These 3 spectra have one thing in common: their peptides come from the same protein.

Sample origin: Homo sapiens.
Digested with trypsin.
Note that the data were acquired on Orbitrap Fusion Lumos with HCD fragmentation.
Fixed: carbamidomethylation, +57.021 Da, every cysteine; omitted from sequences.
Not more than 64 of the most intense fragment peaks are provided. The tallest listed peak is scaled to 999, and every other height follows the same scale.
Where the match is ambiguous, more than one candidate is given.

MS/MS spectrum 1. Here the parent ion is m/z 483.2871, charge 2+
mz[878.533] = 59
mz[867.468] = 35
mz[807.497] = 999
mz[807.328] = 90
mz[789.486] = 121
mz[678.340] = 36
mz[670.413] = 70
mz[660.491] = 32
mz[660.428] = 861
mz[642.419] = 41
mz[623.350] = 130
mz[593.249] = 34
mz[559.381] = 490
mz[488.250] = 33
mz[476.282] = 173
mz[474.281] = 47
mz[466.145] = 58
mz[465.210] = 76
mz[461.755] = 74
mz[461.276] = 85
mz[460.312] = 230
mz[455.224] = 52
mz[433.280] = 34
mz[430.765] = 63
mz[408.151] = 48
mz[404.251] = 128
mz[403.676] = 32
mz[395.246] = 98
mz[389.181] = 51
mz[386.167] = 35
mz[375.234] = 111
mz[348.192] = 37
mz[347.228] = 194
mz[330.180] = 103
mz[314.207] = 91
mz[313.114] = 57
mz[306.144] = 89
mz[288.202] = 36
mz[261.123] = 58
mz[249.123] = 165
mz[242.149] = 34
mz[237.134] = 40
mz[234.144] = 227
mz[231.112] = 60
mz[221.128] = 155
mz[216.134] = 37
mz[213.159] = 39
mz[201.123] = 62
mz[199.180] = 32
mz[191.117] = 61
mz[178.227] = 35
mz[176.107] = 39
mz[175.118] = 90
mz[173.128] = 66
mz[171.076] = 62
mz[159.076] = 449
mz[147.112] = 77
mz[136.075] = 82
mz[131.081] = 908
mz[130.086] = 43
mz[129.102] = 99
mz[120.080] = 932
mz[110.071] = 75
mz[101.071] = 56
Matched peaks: imm(F) = 120.080, y1-H2O = 129.102, y1-NH3 = 130.086, a2 = 131.081, y1 = 147.112, b2 = 159.076, internal TV-CO = 173.128, internal TV = 201.123, internal VI = 213.159, y2-H2O = 216.134, internal FT-CO = 221.128, internal FT-H2O = 231.112, y2 = 234.144, internal FT = 249.123, b3 = 306.144, internal TVI = 314.207, internal FTV-H2O = 330.180, y3 = 347.228, internal FTV = 348.192, b4-H2O = 389.181, y7-H2O(2+) = 395.246, y7(2+) = 404.251, y8-H2O(2+) = 430.765, y4 = 460.312, internal FTVI = 461.276, prec-H2O(2+) = 474.281, b5-H2O = 488.250, y5 = 559.381, y6-H2O = 642.419, y6 = 660.428, y7-H2O = 789.486, y7 = 807.497, y8 = 878.533
Match: SAFTVILSK (secure)

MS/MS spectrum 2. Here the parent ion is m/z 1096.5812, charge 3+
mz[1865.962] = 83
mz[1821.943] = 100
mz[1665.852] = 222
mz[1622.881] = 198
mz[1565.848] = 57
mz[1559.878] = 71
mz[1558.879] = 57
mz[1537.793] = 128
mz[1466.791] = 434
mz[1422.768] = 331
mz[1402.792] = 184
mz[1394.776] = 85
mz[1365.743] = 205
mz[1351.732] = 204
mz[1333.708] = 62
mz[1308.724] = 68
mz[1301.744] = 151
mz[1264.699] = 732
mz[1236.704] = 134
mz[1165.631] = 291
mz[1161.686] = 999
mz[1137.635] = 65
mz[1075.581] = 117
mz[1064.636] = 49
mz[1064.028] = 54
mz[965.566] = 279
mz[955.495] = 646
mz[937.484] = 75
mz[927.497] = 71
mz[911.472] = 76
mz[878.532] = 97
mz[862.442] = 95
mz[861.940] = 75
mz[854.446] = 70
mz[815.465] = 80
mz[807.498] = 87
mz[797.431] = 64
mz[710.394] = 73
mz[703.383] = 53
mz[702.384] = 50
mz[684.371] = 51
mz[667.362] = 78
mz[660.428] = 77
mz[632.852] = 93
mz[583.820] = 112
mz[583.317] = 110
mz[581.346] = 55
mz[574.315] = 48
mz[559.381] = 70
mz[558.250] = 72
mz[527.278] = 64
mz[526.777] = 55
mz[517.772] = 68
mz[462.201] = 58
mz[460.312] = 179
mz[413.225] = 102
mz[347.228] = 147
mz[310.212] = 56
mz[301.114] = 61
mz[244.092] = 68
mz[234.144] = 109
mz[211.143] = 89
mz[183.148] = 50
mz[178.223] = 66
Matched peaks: internal PL-CO = 183.148, internal PL = 211.143, y2 = 234.144, internal N(deam)Q = 244.092, internal N(deam)QG = 301.114, internal PLV = 310.212, y3 = 347.228, b4 = 413.225, y4 = 460.312, b11-H2O(2+) = 517.772, b11(2+) = 526.777, b11(2+) isotope = 527.278, y5 = 559.381, b12-H2O(2+) = 574.315, y11(2+) = 581.346, b12(2+) = 583.317, b12(2+) isotope = 583.820, b13(2+) = 632.852, y6 = 660.428, b14-H2O(2+) = 667.362, b7 = 710.394, b8 = 797.431, y7 = 807.498, b9 = 854.446, b18(2+) = 861.940, b18(2+) isotope = 862.442, y8 = 878.532, b19(2+) = 911.472, a10 = 927.497, b10-H2O = 937.484, b10 = 955.495, y9 = 965.566, b22(2+) = 1064.028, y10 = 1064.636, a12 = 1137.635, y11 = 1161.686, b12 = 1165.631, a13 = 1236.704, b13 = 1264.699, y13-CH4SO = 1301.744, y12 = 1308.724, b14 = 1351.732, y13 = 1365.743, a15 = 1394.776, y14-CH4SO = 1402.792, b15 = 1422.768, y14 = 1466.791, b16 = 1537.793, y16-CH4SO = 1558.879, y16-CH4SO isotope = 1559.878, y15 = 1565.848, y16 = 1622.881, b17 = 1665.852, b19 = 1821.943, y18 = 1865.962
Match: AGQRPSLSGTPLVSAN(deam)QGVTGM(ox)PVSAFTVILSK (probable)

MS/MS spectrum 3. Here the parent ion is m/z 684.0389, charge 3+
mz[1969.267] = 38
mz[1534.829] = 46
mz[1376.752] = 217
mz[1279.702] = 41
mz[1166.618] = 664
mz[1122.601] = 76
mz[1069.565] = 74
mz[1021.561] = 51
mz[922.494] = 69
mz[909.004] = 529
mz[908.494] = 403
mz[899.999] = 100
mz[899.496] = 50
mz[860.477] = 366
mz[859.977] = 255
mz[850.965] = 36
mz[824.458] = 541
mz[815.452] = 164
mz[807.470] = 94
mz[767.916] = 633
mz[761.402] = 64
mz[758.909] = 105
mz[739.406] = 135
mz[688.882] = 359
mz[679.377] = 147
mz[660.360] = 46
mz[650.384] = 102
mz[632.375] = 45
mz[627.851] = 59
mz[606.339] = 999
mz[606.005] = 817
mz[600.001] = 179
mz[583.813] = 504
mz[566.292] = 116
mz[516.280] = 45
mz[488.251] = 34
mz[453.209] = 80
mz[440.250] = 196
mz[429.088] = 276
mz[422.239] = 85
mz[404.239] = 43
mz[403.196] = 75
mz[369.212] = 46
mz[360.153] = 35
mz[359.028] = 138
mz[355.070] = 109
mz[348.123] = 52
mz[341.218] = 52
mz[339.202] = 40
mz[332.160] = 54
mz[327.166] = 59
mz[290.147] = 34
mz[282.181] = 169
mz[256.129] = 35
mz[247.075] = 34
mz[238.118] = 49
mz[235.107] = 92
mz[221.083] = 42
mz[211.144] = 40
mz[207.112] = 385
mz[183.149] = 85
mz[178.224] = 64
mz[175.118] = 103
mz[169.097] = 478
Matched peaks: internal PA = 169.097, y1 = 175.118, internal PI-CO = 183.149, a2 = 207.112, internal PI = 211.144, b2 = 235.107, internal GTP-H2O = 238.118, internal GTP = 256.129, internal PAI = 282.181, y2 = 290.147, b3 = 332.160, internal PAIG = 339.202, internal PFD = 360.153, internal IGTP = 369.212, b4 = 403.196, y6(2+) = 404.239, internal PAIGT = 440.250, y3 = 453.209, internal PFDK = 488.251, b5 = 516.280, y4 = 566.292, y9(2+) = 583.813, y16(3+) = 606.005, y16(3+) isotope = 606.339, y17(3+) = 660.360, y5 = 679.377, y11(2+) = 688.882, y12(2+) = 739.406, y13-H2O(2+) = 758.909, y13(2+) = 767.916, y6 = 807.470, y14-H2O(2+) = 815.452, y14(2+) = 824.458, y15-H2O(2+) = 850.965, y15(2+) = 859.977, y15(2+) isotope = 860.477, y16-H2O(2+) = 899.496, y16-H2O(2+) isotope = 899.999, y16(2+) = 908.494, y7 = 922.494, y8 = 1069.565, y9 = 1166.618, y10 = 1279.702, y11 = 1376.752, y13 = 1534.829
Match: AYPAIGTPIPFDKILYN(deam)R (secure)

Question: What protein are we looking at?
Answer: Collagen alpha-1(X) chain (COL10A1, Q03692).

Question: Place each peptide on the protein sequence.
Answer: AGQRPSLSGTPLVSANQGVTGMPVSAFTVILSK (528-560), SAFTVILSK (552-560), AYPAIGTPIPFDKILYNR (561-578).

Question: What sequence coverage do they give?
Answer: 51 of its 680 residues (8%).